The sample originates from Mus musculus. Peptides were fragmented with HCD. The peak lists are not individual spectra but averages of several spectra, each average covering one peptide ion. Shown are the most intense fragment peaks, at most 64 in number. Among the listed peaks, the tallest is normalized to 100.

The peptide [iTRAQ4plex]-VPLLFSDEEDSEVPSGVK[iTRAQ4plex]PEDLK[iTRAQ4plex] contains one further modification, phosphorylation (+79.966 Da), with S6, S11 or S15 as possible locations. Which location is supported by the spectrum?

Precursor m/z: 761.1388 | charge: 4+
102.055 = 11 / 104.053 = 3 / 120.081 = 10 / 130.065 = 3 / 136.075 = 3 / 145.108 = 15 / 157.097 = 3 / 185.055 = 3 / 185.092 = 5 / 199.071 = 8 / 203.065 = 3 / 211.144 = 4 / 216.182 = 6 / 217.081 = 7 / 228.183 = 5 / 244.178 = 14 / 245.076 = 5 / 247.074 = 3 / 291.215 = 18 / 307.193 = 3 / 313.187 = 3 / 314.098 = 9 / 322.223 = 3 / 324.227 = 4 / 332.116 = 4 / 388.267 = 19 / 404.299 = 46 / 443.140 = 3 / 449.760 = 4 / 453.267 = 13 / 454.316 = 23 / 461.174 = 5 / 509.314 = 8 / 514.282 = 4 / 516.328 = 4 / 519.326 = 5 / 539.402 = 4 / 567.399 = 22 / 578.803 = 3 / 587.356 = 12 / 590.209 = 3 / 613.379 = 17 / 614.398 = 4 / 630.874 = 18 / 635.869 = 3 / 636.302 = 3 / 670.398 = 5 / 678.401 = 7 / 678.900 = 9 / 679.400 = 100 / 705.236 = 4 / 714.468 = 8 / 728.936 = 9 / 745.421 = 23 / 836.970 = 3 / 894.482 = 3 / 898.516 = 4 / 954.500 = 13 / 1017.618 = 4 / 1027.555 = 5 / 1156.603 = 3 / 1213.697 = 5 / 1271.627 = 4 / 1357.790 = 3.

There is a fit between y13++ at 836.970 and y14++ at 894.482 and S6, and none between y13++ at 836.970 and y14++ at 894.482 and S11. It is S6, and not S15, that fits y10+++ at 453.267, y9++ at 630.874 and y10++ at 679.400. S6 bears the modification, and the peptide is [iTRAQ4plex]-VPLLFS[Phospho]DEEDSEVPSGVK[iTRAQ4plex]PEDLK[iTRAQ4plex].

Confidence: 0.99
Labelled peaks: 679.400: y10++; 404.299: y2; 454.316: b3; 745.421: y5; 567.399: b4; 291.215: y1; 630.874: y9++; 613.379: int(PSGVK[iTRAQ4plex]); 145.108: whole tag; 244.178: b1; 453.267: y10+++; 587.356: y8++; 102.055: immonium E; 120.081: immonium F; 728.936: y11++; 199.071: int(SE-H2O); 714.468: b5; 509.314: y6++; 217.081: int(SE); 216.182: a1; 1027.555: b8-H3PO4; 519.326: y3; 245.076: int(DE); 670.398: y10-H2O++; 185.092: int(PS); 1017.618: y6; 539.402: a4; 898.516: b7-H3PO4; 324.227: int(PLL); 516.328: int(SGVK[iTRAQ4plex]); 1271.627: b10-H3PO4; 211.144: int(PL); 836.970: y13++; 157.097: int(GV); 1357.790: y10; 203.065: int(DS); 185.055: int(DS-H2O); 1156.603: b9-H3PO4; 894.482: y14++